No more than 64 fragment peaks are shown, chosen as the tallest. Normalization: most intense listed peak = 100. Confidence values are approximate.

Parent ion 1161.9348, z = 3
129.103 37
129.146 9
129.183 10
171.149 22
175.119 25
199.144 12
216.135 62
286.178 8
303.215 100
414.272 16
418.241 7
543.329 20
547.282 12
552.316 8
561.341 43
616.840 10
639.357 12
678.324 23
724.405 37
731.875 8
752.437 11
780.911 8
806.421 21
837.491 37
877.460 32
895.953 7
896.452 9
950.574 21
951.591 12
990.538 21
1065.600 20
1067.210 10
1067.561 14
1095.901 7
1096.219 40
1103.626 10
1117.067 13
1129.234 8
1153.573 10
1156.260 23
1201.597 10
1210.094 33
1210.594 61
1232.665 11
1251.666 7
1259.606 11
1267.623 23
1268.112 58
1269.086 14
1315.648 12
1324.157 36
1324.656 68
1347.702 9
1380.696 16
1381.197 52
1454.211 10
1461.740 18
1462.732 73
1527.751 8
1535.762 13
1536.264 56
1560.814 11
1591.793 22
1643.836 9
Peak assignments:
- y1 +R, 175.12
- y2 +K, 303.22
- y3 +D, 418.24
- y4 +E, 547.28
- y5 +M, 678.32
- y6 +K, 806.42
- y7 +A, 877.46
- y8 +I, 990.54
- y9 +I, 1103.63
- y9(2+), 552.32
- y10 +E, 1232.67
- y10(2+), 616.84
- y11 +D, 1347.70
- y12 +N, 1461.74
- y13 +V, 1560.81
- y13(2+), 780.91
- y15(2+) +TE, 895.95
- y19(2+), 1117.07
- y21(2+) +GE, 1210.09
- y22(2+) +D, 1267.62
- y23(2+) +I, 1324.16
- y24(2+) +I, 1380.70
- y26(2+) +FY, 1535.76
- b2 +VV, 199.14
- b3 +S, 286.18
- b4 +K, 414.27
- b5 +F, 561.34
- b6 +Y, 724.41
- b7 +I, 837.49
- b8 +I, 950.57
- b9 +D, 1065.60
- b11 +GE, 1251.67
- y23-NH3(2+), 1315.65
- b5-H2O, 543.33
- a2, 171.15
- precursor-NH3(3+), 1156.26
- internal-SK, 216.14
- y15(2+) iso1, 896.45
- y21(2+) iso1, 1210.59
- y23(2+) iso1, 1324.66
Potential peptides:
1) VVSKFYIIDGESQNLTEVNDEIIAKMEDKR 99%
Calculated mass: 3482.7603 Da
Explained intensity: 65%
Backbone bonds with an ion: 23 of 29
Source protein: Threonine--tRNA ligase (thrS, Q6M057)
Protein's organism: Methanococcus maripaludis
Precursor neutral mass: 3482.783 Da

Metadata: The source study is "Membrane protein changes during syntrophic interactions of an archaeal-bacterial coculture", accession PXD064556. Species listed for the study: Nitratidesulfovibrio vulgaris str. Hildenborough and Methanococcus maripaludis S2. Experimental condition: treatment: monoculture; material: whole cells; medium: CCMA medium, anaerobic, 37 °C; time: stationary phase. Proteins were proteolysed with trypsin. The instrument in this experiment was Orbitrap Exploris 480; ions were fragmented by HCD.